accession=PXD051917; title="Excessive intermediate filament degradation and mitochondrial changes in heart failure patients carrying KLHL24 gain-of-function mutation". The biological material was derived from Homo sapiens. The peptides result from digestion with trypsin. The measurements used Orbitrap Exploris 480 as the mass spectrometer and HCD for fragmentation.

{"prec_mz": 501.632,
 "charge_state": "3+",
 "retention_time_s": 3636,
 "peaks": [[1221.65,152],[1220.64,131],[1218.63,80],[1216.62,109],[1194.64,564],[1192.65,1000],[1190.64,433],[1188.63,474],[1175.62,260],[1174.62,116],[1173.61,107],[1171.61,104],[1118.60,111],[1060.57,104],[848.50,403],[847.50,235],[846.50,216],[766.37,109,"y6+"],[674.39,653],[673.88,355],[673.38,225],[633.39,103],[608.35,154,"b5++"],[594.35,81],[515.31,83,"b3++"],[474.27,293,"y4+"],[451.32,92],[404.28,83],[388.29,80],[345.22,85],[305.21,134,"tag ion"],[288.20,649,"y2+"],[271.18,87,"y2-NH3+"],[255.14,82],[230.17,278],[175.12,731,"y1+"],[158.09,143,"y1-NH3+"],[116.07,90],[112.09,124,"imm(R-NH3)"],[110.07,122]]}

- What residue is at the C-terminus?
  Residue: arginine (R).

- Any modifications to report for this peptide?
  Yes. Modification entry: a TMTpro tag on the N-terminus and a TMTpro tag on K1.

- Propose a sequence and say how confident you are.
  [TMTpro]-K[TMTpro]YEGEIR
Certainty: probable, 95%
Other contenders: none in contention

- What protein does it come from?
  Cingulin-like protein 1 (CGNL1, Q0VF96), residues 868 to 874.